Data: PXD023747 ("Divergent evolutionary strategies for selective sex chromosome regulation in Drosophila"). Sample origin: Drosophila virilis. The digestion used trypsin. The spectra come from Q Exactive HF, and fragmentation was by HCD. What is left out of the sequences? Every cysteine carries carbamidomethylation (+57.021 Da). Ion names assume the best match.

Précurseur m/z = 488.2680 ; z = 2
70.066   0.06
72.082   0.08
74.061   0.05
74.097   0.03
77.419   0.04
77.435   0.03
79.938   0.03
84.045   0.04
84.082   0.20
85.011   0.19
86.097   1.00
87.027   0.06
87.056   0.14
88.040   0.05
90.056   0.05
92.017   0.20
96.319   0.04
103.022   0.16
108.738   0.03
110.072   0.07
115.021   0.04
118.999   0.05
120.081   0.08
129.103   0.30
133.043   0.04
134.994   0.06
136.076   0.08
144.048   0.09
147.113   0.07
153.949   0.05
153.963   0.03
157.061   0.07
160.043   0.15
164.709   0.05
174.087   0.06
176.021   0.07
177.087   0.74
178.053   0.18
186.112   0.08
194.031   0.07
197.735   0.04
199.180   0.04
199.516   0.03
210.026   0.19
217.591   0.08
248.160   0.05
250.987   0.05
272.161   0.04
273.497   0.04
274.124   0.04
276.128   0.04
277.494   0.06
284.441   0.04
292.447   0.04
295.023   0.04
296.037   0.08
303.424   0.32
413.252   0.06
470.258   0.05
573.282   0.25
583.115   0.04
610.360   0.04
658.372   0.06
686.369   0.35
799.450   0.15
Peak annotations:
y1+ 90.056
y2+ 177.087
b5+ 413.252
b6+ 573.282
b7+ 686.369
b8+ 799.450
y3-H2O+ 272.161
a7+ 658.372
Imm-V 72.082
Imm-K-NH3 84.082
Imm-L/I 86.097
Imm-C(cam) 133.043
ID: KAGGVCLLSA, 0.99
PTMs: only the fixed ones; Intensity explained: 42%; From protein: Large ribosomal subunit protein uL15 (Dvir\GJ17732, B4LT63); Residues: 140-149; Taxon: Drosophila virilis; Observed mass: 974.521 Da